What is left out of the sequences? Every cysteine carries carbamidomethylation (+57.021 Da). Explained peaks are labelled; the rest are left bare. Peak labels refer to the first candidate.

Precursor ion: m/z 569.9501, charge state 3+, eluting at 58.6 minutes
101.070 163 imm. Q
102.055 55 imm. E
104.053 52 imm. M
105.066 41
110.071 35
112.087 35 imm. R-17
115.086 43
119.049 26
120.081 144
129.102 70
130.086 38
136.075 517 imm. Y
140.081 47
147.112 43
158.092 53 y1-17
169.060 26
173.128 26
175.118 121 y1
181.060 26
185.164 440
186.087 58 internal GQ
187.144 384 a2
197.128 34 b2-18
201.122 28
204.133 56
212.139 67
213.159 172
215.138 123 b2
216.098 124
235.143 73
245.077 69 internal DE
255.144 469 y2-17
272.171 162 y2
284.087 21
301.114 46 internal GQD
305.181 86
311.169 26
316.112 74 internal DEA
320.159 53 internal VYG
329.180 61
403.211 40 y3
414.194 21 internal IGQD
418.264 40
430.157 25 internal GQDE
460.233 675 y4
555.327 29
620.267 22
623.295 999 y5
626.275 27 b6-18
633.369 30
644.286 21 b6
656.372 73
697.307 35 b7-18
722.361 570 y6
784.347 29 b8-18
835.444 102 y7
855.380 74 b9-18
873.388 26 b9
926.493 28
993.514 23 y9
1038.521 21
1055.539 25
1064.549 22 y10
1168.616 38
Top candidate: TIGQDEASAIVYGMPR (99%)
Modified residues: none; Elemental formula: C73H118N20O25S; Calculated monoisotopic mass: 1706.8298 Da; Explained intensity: 72%; Bonds covered: 10 of 15; Protein match: Protein-glutamate methylesterase/protein-glutamine glutaminase (cheB, A0AA87NU91); Protein positions: 343-358; Order taken from the database: T1-I2, G3-E6, S8-A9
Probably mixed in: VILSQLENGVTHLTGK [z=3] - 147.11 y1 | 204.13 y2 | 213.16 b2 | 305.18 y3 | 418.26 y4 | 656.37 y6 | 1055.54 y10

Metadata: The sample: material: cell pellet. The protease used was trypsin. Acquisition instrument: Q Exactive.